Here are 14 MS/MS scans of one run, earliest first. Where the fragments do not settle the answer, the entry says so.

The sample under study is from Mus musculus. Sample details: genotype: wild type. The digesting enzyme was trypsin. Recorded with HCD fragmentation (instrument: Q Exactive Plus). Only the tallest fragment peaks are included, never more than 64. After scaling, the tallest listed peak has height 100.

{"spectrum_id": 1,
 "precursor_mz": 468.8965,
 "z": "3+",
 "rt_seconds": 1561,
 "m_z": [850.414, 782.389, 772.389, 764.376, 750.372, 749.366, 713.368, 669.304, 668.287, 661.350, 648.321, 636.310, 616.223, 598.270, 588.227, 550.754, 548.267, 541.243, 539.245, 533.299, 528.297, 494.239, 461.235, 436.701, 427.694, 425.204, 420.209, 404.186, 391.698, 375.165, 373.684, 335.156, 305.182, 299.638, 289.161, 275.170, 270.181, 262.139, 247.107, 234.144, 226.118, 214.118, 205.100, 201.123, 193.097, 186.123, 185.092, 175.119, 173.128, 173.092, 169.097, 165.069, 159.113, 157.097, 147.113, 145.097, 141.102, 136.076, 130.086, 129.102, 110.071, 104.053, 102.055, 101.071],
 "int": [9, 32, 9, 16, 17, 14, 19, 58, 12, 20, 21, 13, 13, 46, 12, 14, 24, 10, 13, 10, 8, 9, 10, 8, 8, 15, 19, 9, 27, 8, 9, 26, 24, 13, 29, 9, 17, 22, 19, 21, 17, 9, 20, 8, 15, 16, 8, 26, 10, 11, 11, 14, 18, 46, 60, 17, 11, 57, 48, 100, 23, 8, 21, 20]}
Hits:
1. TMK(cam)HTTDLDASK (low)
2. (cam)-TMKHTTDLDASK (very low)
3. TMKH(cam)TTDLDASK (very low)
Same sequence; the site is what is uncertain.
Labelled peaks (top candidate):
mz,ion
129.102,y(1)-18
147.113,y(1)
130.086,y(1)-17
305.182,y(3)
110.071,immonium H
234.144,y(2)
648.321,y(6)
205.100,a(2)
420.209,y(4)
749.366,y(7)
550.754,b(9)^2
850.414,y(8)
494.239,y(9)^2
436.701,b(7)^2
427.694,b(7)-18^2
104.053,immonium M

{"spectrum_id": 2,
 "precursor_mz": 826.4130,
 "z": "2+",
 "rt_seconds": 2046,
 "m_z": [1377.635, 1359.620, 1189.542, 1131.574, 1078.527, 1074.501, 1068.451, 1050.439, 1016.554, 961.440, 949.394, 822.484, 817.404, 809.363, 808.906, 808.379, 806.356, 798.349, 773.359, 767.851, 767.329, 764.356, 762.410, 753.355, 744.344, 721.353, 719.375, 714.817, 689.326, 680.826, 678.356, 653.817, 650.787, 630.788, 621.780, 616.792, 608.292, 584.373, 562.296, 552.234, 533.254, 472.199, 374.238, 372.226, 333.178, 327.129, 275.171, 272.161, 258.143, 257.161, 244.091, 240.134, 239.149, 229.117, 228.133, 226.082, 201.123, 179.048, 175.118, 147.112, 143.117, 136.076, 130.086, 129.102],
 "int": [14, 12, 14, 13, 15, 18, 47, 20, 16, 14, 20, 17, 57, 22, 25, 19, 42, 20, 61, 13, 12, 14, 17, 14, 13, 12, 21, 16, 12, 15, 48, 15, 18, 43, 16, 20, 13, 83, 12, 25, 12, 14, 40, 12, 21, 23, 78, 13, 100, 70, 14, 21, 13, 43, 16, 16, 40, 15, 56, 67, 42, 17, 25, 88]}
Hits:
1. E(cam)GTYQGHHTPIVQK (very low)
2. (cam)-EGTYQGHHTPIVQK (very low)
Same sequence; the site is what is uncertain.
Labelled peaks (top candidate):
mz,ion
258.143,y(2)-17
129.102,y(1)-18
584.373,y(5)
275.171,y(2)
257.161,y(2)-18
147.112,y(1)
817.404,precursor-18^2
1068.451,b(9)
630.788,b(11)-18^2
374.238,y(3)
130.086,y(1)-17
327.129,b(3)-18
1050.439,b(9)-18
949.394,b(8)-18
136.076,immonium Y
822.484,y(7)
1016.554,y(9)
228.133,internal-VQ
226.082,b(2)-18
1377.635,b(12)
753.355,b(13)^2
244.091,b(2)
744.344,b(13)-18^2
1359.620,b(12)-18
689.326,b(12)^2

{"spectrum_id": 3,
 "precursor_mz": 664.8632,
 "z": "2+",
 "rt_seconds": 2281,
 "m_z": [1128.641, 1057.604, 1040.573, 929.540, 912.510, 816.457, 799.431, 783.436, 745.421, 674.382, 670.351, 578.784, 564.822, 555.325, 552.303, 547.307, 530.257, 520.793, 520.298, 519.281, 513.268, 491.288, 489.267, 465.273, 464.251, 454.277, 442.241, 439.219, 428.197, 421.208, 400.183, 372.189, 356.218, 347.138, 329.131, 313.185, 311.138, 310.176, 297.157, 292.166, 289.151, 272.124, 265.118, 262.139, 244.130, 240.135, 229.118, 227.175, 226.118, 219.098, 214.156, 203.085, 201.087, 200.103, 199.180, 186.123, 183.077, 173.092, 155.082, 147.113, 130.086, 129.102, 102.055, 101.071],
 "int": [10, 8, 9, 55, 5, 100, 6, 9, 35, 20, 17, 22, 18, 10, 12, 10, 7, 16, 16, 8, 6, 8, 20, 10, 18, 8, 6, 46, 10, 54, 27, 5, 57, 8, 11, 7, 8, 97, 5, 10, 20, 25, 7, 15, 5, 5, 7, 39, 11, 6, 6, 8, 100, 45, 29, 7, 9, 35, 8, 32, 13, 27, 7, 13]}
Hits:
1. AEAQIAAK(cam)NLDK (moderate)
Labelled peaks:
mz,ion
816.457,y(7)
201.087,b(2)
929.540,y(8)
200.103,internal-AQ
745.421,y(6)
173.092,a(2)
147.113,y(1)
129.102,y(1)-18
400.183,b(4)
272.124,b(3)
489.267,y(4)
674.382,y(5)
564.822,y(10)^2
520.298,y(9)-18^2
520.793,y(9)-17^2
262.139,y(2)
101.071,immonium Q
130.086,y(1)-17
1128.641,y(10)
465.273,y(8)^2
183.077,b(2)-18
1040.573,y(9)-17
1057.604,y(9)
102.055,immonium E
229.118,internal-LD
313.185,internal-AQI
513.268,b(5)
799.431,y(7)-17
442.241,internal-AAK(cam)N
244.130,a(3)
912.510,y(8)-17
372.189,a(4)

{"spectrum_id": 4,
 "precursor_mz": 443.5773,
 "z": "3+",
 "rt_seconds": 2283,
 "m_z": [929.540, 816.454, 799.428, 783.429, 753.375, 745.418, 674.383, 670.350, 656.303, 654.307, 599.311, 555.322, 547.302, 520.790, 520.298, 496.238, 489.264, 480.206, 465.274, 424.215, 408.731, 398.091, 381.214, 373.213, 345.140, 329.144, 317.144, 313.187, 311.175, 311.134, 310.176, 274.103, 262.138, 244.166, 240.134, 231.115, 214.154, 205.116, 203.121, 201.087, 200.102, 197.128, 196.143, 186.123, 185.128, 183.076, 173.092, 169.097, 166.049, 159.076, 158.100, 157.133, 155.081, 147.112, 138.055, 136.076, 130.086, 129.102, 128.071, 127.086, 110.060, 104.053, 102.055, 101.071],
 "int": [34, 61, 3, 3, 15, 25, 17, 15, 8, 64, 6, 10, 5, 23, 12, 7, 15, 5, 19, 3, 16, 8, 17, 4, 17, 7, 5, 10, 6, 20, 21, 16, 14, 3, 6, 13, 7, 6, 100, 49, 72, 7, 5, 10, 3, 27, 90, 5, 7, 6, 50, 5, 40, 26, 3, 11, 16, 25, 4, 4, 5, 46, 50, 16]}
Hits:
1. AEAQIAAK(cam)NLDK (moderate)
Labelled peaks:
mz,ion
173.092,a(2)
816.454,y(7)
102.055,immonium E
201.087,b(2)
929.540,y(8)
183.076,b(2)-18
147.112,y(1)
745.418,y(6)
129.102,y(1)-18
520.790,y(9)-17^2
311.134,internal-EAQ-18
465.274,y(8)^2
674.383,y(5)
408.731,y(7)^2
130.086,y(1)-17
101.071,immonium Q
489.264,y(4)
262.138,y(2)
520.298,y(9)-18^2
313.187,internal-AQI
496.238,b(5)-17
329.144,internal-EAQ
373.213,y(6)^2
799.428,y(7)-17

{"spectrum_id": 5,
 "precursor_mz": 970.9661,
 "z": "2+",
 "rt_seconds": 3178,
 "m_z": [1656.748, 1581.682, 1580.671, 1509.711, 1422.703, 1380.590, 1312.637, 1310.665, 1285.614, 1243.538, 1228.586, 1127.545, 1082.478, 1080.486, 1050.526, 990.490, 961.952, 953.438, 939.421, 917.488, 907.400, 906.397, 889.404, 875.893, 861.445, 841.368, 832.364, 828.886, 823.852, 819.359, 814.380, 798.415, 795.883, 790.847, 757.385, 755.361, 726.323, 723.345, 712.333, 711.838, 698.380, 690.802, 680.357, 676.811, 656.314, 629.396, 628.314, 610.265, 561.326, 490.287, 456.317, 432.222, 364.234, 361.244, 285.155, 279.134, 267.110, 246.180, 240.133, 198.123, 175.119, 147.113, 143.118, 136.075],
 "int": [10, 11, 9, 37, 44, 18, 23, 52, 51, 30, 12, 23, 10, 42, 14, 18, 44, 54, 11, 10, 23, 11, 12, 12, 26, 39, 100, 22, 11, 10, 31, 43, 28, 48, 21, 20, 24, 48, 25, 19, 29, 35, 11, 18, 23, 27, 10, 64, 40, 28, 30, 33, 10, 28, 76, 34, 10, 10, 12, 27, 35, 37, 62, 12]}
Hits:
1. (cam)-LNFSHGTHEYHAETIK (moderate)
Labelled peaks:
mz,ion
832.364,b(14)-18^2
285.155,b(2)
143.118,a(1)
1285.614,y(11)
790.847,b(13)^2
961.952,precursor-18^2
1080.486,b(9)
561.326,y(5)
841.368,b(14)^2
147.113,y(1)
1509.711,y(13)
690.802,b(11)^2
432.222,b(3)
814.380,b(7)
1243.538,b(10)
698.380,y(6)
361.244,y(3)
490.287,y(4)
861.445,y(7)
712.333,y(12)^2 iso1
726.323,b(12)^2
1127.545,y(9)
656.314,b(5)
828.886,y(14)^2
755.361,y(13)^2
711.838,y(12)^2
1380.590,b(11)
990.490,y(8)
136.075,immonium Y
889.404,b(15)-17^2
1228.586,y(10)
1581.682,b(13) iso1
267.110,internal-HE
1656.748,y(14)
1580.671,b(13)

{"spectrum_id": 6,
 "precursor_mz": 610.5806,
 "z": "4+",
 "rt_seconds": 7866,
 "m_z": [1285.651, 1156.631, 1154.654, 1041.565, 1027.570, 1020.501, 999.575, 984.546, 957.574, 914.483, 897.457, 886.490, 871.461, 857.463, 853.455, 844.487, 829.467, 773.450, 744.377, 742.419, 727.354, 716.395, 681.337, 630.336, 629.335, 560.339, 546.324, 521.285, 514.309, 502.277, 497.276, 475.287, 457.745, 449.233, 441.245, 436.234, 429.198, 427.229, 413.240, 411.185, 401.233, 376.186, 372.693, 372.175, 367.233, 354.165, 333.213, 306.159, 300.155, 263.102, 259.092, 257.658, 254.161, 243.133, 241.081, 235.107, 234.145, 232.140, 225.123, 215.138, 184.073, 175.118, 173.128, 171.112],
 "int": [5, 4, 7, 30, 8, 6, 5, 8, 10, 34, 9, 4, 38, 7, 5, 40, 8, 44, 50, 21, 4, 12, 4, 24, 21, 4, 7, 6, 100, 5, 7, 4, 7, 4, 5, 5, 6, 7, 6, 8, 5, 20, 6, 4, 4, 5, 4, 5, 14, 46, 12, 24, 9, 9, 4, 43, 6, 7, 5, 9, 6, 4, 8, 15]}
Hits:
1. RPFTQNLGLEELGIELDPK(cam)GR (moderate)
Labelled peaks:
mz,ion
514.309,y(4)
744.377,b(6)
871.461,y(7)
914.483,b(8)
1041.565,y(9)
630.336,b(5)
257.658,y(4)^2
742.419,y(6)
629.335,y(5)
171.112,internal-LG
300.155,internal-GLE
259.092,internal-EE
243.133,internal-LE
215.138,internal-LE-28
254.161,b(2)
897.457,b(8)-17
984.546,y(8)
829.467,a(7)
1027.570,b(9)
427.229,y(7)-18^2
457.745,b(8)^2
857.463,b(7)
232.140,y(2)
1154.654,y(10)
413.240,internal-LGLE
372.693,b(6)^2
429.198,internal-GLEE
521.285,y(9)^2
436.234,y(7)^2
354.165,internal-LEE-18
853.455,y(7)-18
999.575,a(9)
502.277,b(4)
401.233,b(3)
1285.651,b(11)
225.123,internal-LE-18
449.233,b(8)-17^2
372.175,internal-LEE
727.354,b(6)-17
241.081,internal-EE-18
175.118,y(1)
886.490,a(8)

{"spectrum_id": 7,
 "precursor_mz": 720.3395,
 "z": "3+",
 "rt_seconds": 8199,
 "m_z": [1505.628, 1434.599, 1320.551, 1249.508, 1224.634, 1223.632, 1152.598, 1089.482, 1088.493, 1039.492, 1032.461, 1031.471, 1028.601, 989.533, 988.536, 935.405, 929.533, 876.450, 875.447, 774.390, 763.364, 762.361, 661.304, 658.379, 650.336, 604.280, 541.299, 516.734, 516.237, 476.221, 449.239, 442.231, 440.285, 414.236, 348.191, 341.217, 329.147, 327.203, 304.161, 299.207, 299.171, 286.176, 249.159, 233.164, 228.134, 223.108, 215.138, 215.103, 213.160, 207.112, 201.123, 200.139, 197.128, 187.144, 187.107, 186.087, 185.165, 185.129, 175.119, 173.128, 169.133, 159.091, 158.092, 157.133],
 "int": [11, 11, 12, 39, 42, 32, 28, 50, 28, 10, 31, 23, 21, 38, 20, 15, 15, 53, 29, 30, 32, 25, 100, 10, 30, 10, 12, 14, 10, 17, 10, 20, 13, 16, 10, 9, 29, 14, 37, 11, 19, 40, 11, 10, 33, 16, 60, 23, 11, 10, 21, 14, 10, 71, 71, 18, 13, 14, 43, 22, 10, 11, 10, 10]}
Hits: not identified

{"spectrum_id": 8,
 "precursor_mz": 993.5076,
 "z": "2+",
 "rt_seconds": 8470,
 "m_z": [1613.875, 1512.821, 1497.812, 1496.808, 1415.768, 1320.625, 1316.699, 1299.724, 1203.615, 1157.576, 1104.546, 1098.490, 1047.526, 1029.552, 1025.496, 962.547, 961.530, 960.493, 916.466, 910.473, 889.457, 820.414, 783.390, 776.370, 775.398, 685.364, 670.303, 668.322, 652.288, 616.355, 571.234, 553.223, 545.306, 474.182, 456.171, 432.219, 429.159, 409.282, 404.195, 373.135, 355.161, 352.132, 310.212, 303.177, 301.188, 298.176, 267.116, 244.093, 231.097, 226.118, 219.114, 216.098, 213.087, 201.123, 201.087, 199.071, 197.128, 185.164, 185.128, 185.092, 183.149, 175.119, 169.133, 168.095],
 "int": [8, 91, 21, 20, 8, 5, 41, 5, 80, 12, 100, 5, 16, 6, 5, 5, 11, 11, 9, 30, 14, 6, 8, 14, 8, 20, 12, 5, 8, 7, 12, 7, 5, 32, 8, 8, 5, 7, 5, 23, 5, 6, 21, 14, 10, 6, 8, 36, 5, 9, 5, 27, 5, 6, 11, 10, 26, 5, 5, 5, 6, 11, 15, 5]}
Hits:
1. (cam)-GEETPVIVGSALC(cam)ALEQR (moderate)
Labelled peaks:
mz,ion
1104.546,y(10)
1512.821,y(14)
1203.615,y(11)
1316.699,y(12)
244.093,b(2)
474.182,b(4)
216.098,a(2)
197.128,internal-PV
373.135,b(3)
310.212,internal-PVI
1047.526,y(9)
169.133,internal-PV-28
303.177,y(2)
776.370,y(6)
889.457,y(7)
571.234,b(5)
670.303,b(6)
960.493,y(8)
175.119,y(1)
783.390,b(7)
1415.768,y(13)
1613.875,y(15)
456.171,b(4)-18
652.288,b(6)-18
432.219,y(3)
409.282,internal-PVIV
553.223,b(5)-18
298.176,internal-TPV
213.087,internal-ET-18
545.306,y(4)
185.128,internal-AL
231.097,internal-ET

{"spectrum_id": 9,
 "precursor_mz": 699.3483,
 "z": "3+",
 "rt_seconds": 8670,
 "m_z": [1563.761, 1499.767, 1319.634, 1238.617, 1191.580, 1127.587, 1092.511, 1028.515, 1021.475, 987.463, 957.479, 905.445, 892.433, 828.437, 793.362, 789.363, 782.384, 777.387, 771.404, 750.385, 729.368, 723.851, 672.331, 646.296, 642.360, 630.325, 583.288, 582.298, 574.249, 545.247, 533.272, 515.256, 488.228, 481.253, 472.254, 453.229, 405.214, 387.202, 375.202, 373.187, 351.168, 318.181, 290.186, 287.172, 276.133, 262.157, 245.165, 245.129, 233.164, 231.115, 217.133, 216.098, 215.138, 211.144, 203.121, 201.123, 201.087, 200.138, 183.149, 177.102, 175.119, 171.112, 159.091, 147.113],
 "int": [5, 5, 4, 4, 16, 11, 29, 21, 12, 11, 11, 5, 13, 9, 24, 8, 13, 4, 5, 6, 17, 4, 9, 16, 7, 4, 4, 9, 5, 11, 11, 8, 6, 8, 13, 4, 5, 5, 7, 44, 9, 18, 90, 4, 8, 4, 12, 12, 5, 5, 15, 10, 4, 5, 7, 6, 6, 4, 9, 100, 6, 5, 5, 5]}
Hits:
1. (cam)-FLSQPFQVAEVFTGHM(ox)GK (moderate)
Labelled peaks:
mz,ion
177.102,a(1)
290.186,a(2)
373.187,internal-QPF
1092.511,y(10)
793.362,y(7)
1028.515,y(10)-64
318.181,b(2)
729.368,y(7)-64
646.296,y(6)
1191.580,y(11)
217.133,internal-PF-28
892.433,y(8)
782.384,y(14)^2
472.254,internal-PFQV
245.129,internal-PF
1021.475,y(9)
957.479,y(9)-64
1127.587,y(11)-64
545.247,y(5)
533.272,b(4)
216.098,internal-SQ
828.437,y(8)-64
351.168,y(3)
672.331,internal-PFQVAE
582.298,y(6)-64
515.256,b(4)-18
276.133,internal-FQ
481.253,y(5)-64
375.202,internal-FQV
488.228,y(4)
201.123,internal-LS
750.385,y(14)-64^2
201.087,internal-AE
1563.761,y(14)
405.214,b(3)
147.113,y(1)
1499.767,y(14)-64
387.202,b(3)-18
905.445,b(7)
171.112,internal-VA
1319.634,y(12)
777.387,b(6)
287.172,y(3)-64
630.325,b(5)

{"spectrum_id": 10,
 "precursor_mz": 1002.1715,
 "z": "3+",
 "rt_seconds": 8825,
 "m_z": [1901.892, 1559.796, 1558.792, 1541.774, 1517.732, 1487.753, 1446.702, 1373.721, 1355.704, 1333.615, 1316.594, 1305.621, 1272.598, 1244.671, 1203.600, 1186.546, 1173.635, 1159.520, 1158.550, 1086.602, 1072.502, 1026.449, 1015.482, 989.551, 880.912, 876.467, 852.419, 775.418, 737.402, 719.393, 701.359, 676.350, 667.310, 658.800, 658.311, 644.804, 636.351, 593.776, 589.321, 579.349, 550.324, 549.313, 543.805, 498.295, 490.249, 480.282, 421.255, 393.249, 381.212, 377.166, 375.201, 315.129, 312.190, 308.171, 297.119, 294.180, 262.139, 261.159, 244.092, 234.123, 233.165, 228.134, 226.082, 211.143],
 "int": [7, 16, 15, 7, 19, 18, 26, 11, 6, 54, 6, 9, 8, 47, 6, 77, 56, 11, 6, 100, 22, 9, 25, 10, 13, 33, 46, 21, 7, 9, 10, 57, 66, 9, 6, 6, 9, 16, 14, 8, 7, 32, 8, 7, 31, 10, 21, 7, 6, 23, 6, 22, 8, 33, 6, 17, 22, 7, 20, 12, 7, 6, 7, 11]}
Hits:
1. (cam)-LHLQSTDYGNFLANEASPLTVSVIDDK (low)
2. LH(cam)LQSTDYGNFLANEASPLTVSVIDDK (very low)
Same sequence; the site is what is uncertain.
Labelled peaks (top candidate):
mz,ion
1086.602,y(10)
1186.546,b(10)
667.310,b(11)^2
676.350,y(6)
1173.635,y(11)
1333.615,b(11)
1244.671,y(12)
852.419,b(7)
308.171,b(2)
876.467,y(8)
549.313,b(4)
490.249,y(4)
1446.702,b(12)
1015.482,b(8)
377.166,y(3)
1072.502,b(9)
315.129,internal-ANE
262.139,y(2)
421.255,b(3)
775.418,y(7)
244.092,internal-NE
1517.732,b(13)
1487.753,y(14)
294.180,internal-PLT-18
1559.796,y(15) iso1
593.776,b(10)^2
1558.792,y(15)
589.321,y(5)
880.912,b(15)^2
1373.721,y(13)
211.143,internal-PL
989.551,y(9)
1305.621,a(11)
636.351,b(5)
658.800,b(11)-17^2
312.190,internal-PLT
543.805,y(10)^2
226.082,internal-NE-18
498.295,internal-PLTVS
261.159,internal-FL
1541.774,y(15)-17
233.165,internal-FL-28
1355.704,y(13)-18
375.201,internal-NFL
1316.594,b(11)-17
1158.550,a(10)
297.119,internal-ANE-18
658.311,b(11)-18^2

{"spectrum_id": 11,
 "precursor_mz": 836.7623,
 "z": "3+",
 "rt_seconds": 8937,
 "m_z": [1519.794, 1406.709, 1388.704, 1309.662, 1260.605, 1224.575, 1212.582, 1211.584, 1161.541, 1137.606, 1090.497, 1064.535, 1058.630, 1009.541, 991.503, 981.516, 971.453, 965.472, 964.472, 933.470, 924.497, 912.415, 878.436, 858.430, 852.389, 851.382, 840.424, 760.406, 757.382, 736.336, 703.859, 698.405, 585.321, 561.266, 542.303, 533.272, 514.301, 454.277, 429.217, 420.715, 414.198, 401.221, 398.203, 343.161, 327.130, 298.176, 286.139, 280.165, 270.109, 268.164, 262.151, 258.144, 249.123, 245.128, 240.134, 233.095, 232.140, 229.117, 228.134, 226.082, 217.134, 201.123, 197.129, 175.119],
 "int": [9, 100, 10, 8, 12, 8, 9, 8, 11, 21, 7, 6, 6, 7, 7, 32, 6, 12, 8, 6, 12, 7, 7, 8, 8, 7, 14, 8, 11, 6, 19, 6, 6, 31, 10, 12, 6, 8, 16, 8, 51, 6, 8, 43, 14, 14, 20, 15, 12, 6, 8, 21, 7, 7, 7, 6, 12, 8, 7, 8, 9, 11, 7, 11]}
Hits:
1. (cam)-VEGAFPVTMLPGDGVGPELMHAVK (moderate)
Labelled peaks:
mz,ion
1406.709,y(14)
414.198,b(4)
343.161,b(3)
981.516,y(9)
561.266,b(5)
258.144,a(2)
1137.606,y(11)
286.139,b(2)
703.859,y(14)^2
429.217,internal-PVTM
280.165,internal-PVT-18
840.424,b(8)-18
327.130,internal-PGDG
298.176,internal-PVT
924.497,y(8)
270.109,internal-PGD
533.272,a(5)
201.123,internal-VT
757.382,b(7)
542.303,internal-PVTML
1388.704,y(14)-18
1519.794,y(15)
217.134,internal-FP-28
1309.662,y(13)
454.277,y(4)
858.430,b(8)
760.406,y(15)^2
245.128,internal-FP
197.129,internal-PV
698.405,y(6)
268.164,internal-LPG
233.095,internal-TM
585.321,y(5)

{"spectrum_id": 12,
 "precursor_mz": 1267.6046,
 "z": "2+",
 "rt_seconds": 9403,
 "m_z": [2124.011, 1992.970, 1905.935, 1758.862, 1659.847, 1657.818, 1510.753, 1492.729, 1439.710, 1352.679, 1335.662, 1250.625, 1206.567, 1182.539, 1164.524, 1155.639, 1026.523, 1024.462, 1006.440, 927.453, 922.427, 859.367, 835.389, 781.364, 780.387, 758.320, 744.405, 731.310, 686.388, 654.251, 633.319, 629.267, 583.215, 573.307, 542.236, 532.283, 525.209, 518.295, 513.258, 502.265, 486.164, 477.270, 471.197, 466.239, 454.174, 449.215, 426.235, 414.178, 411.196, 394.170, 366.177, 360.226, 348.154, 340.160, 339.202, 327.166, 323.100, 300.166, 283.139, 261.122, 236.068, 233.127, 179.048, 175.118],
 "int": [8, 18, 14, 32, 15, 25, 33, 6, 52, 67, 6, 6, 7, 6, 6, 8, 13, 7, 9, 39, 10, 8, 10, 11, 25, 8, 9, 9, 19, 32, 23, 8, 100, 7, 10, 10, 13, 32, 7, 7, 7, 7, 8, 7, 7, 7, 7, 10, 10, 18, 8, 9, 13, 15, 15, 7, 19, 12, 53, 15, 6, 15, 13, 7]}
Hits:
1. AGPGQMSFTFASPTQVFFDSANVK (very high)
Theoretical neutral mass: 2533.1948 Da | From protein: ATP synthase F(1) complex subunit delta, mitochondrial (Atp5f1d, Q9D3D9)
Labelled peaks:
mz,ion
1352.679,y(12)
283.139,b(4)
1439.710,y(13)
927.453,y(8)
1510.753,y(14)
518.295,y(5)
1758.862,y(16)
780.387,y(7)
1657.818,y(15)
633.319,y(6)
1992.970,y(18)
394.170,b(5)-17
340.160,internal-GPGQ
1905.935,y(17)
1026.523,y(9)
525.209,b(6)-17
411.196,b(5)
542.236,b(6)
414.178,internal-PGQM
1006.440,b(10)-18
360.226,y(3)
758.320,b(8)-18
859.367,b(9)-18
2124.011,y(19)
629.267,b(7)
327.166,internal-PTQ
426.235,internal-PTQV
1024.462,b(10)
1492.729,y(14)-18
1335.662,y(12)-17
1164.524,b(12)-18

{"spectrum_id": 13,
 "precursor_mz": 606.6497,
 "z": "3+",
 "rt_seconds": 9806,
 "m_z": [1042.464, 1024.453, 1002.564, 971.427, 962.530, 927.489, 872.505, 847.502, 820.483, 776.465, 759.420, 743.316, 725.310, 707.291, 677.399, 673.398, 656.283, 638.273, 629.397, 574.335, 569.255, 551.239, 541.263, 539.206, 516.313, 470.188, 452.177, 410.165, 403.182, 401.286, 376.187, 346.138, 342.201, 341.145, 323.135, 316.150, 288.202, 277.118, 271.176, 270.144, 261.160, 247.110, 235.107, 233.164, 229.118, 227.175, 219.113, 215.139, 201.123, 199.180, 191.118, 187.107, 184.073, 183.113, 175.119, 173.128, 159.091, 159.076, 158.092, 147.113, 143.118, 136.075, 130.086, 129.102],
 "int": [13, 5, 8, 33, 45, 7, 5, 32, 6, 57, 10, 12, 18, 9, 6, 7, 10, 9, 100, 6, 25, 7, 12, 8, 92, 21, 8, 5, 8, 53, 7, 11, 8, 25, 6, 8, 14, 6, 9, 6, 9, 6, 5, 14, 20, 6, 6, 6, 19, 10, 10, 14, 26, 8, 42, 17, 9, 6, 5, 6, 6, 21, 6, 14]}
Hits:
1. KN(-nh3)DEVSSLDAFLDLIR (moderate)
Labelled peaks:
mz,ion
629.397,y(5)
516.313,y(4)
776.465,y(6)
401.286,y(3)
962.530,y(8)
175.119,y(1)
971.427,b(9)
847.502,y(7)
569.255,b(5)
341.145,b(3)
470.188,b(4)
229.118,internal-EV
201.123,internal-SL
725.310,b(7)-18
173.128,internal-SL-28
187.107,internal-VS
288.202,y(2)
233.164,internal-FL-28
1042.464,b(10)
743.316,b(7)
541.263,a(5)
199.180,internal-LI-28
191.118,internal-AF-28
656.283,b(6)
271.176,y(2)-17
638.273,b(6)-18
261.160,internal-FL
183.113,internal-SL-18
452.177,b(4)-18
403.182,internal-EVSS
316.150,internal-EVS
342.201,internal-LDL
376.187,internal-FLD
219.113,internal-AF
323.135,b(3)-18
227.175,internal-LI
158.092,y(1)-17
1024.453,b(10)-18

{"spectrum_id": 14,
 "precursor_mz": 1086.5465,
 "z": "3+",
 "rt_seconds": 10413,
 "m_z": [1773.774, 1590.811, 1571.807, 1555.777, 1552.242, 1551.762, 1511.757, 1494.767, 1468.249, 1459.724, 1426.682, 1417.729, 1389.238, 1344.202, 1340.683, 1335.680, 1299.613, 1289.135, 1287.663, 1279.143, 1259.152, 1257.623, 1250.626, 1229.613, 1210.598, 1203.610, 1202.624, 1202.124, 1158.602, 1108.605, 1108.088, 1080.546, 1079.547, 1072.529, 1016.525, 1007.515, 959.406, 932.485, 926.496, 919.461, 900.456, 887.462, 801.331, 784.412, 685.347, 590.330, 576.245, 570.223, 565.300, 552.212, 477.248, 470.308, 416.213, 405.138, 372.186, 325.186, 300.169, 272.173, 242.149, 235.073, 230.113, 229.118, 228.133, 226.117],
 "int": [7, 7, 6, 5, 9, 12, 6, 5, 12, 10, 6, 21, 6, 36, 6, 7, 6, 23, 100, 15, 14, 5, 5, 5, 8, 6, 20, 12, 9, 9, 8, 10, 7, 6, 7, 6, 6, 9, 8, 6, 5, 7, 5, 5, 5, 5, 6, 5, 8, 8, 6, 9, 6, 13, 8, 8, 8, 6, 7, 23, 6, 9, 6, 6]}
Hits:
1. M(ox)SSTFIGNSTAIQELFKRISEQFTAMFR picked at isotope +1 (high)
Theoretical neutral mass: 3255.6057 Da | From protein: Tubulin beta-3 chain (Tubb3, Q9ERD7)
Labelled peaks:
mz,ion
1287.663,y(22)^2
1344.202,y(23)^2
235.073,b(2)
1417.729,y(24)^2
1202.624,y(20)^2 iso1
1279.143,y(22)-17^2
1259.152,y(21)^2
405.138,b(4)-18
1202.124,y(20)^2
1468.249,b(26)^2
1080.546,precursor-17^3
1459.724,b(26)-17^2
1158.602,y(19)^2
552.212,b(5)-18
1108.088,y(18)^2
372.186,internal-IGNS
1335.680,y(23)-17^2
887.462,y(14)^2
242.149,internal-IQ
1007.515,y(16)-17^2
1511.757,y(26)^2
570.223,b(5)
900.456,y(7)
1250.626,y(21)-17^2
1229.613,y(10)